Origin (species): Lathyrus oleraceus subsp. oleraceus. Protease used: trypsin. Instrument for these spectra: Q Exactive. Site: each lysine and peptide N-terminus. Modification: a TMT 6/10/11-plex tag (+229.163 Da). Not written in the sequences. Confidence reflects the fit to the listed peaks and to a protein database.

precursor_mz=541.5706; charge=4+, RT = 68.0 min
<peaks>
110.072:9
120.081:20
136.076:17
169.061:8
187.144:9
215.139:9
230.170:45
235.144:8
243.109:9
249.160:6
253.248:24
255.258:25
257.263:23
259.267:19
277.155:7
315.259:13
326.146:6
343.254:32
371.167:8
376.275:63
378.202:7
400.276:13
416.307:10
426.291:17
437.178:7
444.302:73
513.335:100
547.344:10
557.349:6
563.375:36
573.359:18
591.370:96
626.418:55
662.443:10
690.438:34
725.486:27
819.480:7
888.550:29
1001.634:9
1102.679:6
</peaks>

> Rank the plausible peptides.
LTFVEGGQTLYVLHK
Est. probability: 0.99
Could also be: n/a

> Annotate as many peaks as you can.
110.072: imm H
120.081: imm F
136.076: imm Y
187.144: TL-CO internal
215.139: TL internal
230.170: tag ion
243.109: GGQ internal
249.160: LY-CO internal
277.155: LY internal
315.259: a1+
343.254: b1+
376.275: y1+
378.202: TLY internal
416.307: a2+
426.291: b2-H2O+
444.302: b2+
513.335: y2+
563.375: a3+
573.359: b3-H2O+
591.370: b3+
626.418: y3+
662.443: a4+
690.438: b4+
725.486: y4+
819.480: b5+
888.550: y5+
1001.634: y6+
1102.679: y7+

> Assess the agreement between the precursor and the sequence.
The theoretical m/z is 541.5699, which gives an error of +1.3 ppm.

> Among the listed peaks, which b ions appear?
b1, b2, b3, b4 and b5.

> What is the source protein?
ABA-responsive protein ABR18 (Q06930, Pisum sativum), residues 56 to 70 (shared; other genes: 3).

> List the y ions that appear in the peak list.
y1, y2, y3, y4, y5, y6 and y7.